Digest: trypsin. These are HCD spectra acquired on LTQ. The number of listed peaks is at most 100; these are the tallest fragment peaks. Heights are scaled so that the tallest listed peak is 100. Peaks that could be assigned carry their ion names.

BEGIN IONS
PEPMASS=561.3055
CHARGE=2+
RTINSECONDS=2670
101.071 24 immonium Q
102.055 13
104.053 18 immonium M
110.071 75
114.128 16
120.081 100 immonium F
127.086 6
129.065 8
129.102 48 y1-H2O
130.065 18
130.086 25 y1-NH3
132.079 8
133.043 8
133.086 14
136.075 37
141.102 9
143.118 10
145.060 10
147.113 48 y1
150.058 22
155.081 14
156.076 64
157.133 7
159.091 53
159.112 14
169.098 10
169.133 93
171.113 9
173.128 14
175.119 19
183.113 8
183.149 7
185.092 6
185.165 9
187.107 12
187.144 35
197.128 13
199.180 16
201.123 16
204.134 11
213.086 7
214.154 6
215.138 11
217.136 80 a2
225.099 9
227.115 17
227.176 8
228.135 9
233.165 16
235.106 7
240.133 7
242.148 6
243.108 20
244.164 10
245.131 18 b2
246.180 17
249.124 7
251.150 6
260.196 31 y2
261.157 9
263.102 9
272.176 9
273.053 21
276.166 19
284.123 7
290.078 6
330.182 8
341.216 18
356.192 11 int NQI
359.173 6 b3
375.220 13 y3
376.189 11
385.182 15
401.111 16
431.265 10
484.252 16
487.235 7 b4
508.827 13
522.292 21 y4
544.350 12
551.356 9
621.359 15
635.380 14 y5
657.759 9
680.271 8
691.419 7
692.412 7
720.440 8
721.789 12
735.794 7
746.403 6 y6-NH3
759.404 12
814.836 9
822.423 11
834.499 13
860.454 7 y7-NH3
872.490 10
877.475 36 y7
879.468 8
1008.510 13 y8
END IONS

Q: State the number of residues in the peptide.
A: Residues: 9.

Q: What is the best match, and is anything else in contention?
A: {"LMNQIFDLK": 0.99}

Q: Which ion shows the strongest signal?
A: The ion immonium F accounts for m/z 120.081: the immonium ion of phenylalanine.